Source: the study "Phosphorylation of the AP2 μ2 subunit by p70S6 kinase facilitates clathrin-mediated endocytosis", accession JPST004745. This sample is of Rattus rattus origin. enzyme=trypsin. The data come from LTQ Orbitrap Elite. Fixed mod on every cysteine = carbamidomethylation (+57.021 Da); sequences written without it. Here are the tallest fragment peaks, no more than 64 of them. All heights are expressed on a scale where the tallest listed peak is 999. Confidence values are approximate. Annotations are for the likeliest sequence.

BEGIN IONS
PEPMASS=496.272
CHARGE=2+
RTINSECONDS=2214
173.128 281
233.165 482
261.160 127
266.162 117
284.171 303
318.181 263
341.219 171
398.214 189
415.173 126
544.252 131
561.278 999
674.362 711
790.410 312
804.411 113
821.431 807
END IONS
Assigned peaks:
m/z 233.165: int. LF-CO
m/z 261.160: int. LF
m/z 266.162: y2-H2O
m/z 284.171: y2
m/z 318.181: b3
m/z 398.214: y3
m/z 415.173: int. YNH
m/z 544.252: y4-NH3
m/z 561.278: y4
m/z 674.362: y5
m/z 804.411: y6-NH3
m/z 821.431: y6
Best candidate: GLFIYNHK 99%
Modified residues: none | Molecular formula: C48H70N12O11 | Calculated monoisotopic mass: 990.5287 Da | Backbone bonds with an ion: 5 of 7 | From protein: AP-2 complex subunit mu (Ap2m1, P84092) | Measured neutral mass: 990.529 Da | Cleavage: one end was not made by the enzyme